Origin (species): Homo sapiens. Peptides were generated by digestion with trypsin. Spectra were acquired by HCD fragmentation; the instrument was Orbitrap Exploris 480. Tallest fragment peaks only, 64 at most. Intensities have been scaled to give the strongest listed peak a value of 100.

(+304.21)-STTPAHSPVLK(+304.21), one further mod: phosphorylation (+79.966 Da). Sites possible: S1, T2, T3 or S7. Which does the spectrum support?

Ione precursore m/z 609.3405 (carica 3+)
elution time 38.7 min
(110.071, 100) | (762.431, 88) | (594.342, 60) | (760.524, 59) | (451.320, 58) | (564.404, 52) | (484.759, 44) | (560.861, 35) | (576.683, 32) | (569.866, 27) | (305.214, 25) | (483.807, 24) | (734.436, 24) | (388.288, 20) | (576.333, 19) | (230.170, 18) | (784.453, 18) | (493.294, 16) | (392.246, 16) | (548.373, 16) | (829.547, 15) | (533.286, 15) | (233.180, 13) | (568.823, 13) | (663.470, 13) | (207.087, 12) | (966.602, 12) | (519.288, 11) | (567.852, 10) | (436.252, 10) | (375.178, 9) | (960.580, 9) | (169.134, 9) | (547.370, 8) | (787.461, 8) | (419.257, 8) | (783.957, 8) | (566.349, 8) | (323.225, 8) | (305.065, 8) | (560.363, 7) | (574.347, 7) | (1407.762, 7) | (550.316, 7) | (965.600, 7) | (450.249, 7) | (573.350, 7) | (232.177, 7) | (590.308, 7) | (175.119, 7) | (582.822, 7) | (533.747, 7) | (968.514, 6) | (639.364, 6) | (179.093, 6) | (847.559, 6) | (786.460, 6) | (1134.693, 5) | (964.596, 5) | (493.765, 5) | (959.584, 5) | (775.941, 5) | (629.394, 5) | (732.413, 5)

The ion evidence from b6++ at 450.249, b3 at 594.342 and b5 at 762.431 matches a modified S7 and not a modification on T3. The modification must be on S7, not on T2, to fit b2 at 493.294, b3 at 594.342 and b5 at 762.431. A modification at S7 accounts for b2 at 493.294, b3 at 594.342 and b5 at 762.431, whereas one at S1 does not. (+304.21)-STTPAHS(+79.97)PVLK(+304.21), with S7 as the site.

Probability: 0.99
Marked peaks: 451.320: y1, 564.404: y2, 663.470: y3, 760.524: y4, 392.246: b1, 493.294: b2, 594.342: b3, 762.431: b5, 450.249: b6++, 533.747: b7++, 829.547: y5-H3PO4, 966.602: y6-H3PO4, 483.807: y6-H3PO4++, 1134.693: y8-H3PO4, 567.852: y8-H3PO4++, 576.333: b3-H2O, 968.514: b7-H3PO4, 484.759: b7-H3PO4++, 533.286: b8-H3PO4++, 582.822: b9-H3PO4++, 639.364: b10-H3PO4++, 566.349: a3, 734.436: a5, 576.683: p-H3PO4+++, 305.065: internal HS(+79.97), 110.071: imm(H), 305.214: whole tag